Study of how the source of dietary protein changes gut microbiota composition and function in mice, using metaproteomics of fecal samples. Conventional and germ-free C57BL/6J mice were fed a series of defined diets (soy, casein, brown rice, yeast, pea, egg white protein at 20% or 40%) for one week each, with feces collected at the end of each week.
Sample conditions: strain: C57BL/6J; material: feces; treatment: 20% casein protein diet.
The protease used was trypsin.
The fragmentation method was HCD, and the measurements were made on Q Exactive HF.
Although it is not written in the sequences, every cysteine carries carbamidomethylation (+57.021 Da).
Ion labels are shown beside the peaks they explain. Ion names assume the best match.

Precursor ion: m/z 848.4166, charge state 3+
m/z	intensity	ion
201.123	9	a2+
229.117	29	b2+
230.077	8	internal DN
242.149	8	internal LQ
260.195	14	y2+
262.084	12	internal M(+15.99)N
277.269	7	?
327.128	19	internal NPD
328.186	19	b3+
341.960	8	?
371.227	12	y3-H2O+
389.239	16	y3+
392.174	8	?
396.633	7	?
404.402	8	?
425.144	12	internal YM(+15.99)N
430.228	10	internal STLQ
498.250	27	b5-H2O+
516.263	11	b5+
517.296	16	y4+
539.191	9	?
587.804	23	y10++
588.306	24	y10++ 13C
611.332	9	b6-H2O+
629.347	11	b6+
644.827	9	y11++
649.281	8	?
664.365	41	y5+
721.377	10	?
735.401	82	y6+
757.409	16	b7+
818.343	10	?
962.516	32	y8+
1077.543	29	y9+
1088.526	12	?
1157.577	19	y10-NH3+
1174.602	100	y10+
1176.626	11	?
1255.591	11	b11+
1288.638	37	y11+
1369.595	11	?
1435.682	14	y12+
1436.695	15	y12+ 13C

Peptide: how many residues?
The peptide has 22 residues.

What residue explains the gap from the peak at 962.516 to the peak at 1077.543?
The residue matching the gap of 115.027 is aspartate (D), residue mass 115.027.

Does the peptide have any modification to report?
Yes. Modification(s): oxidation on M11.

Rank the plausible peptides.
#1 LDVSTLQSTYM(+15.99)NPDNLAFQEIK	0.99

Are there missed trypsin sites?
Missed cleavages: none.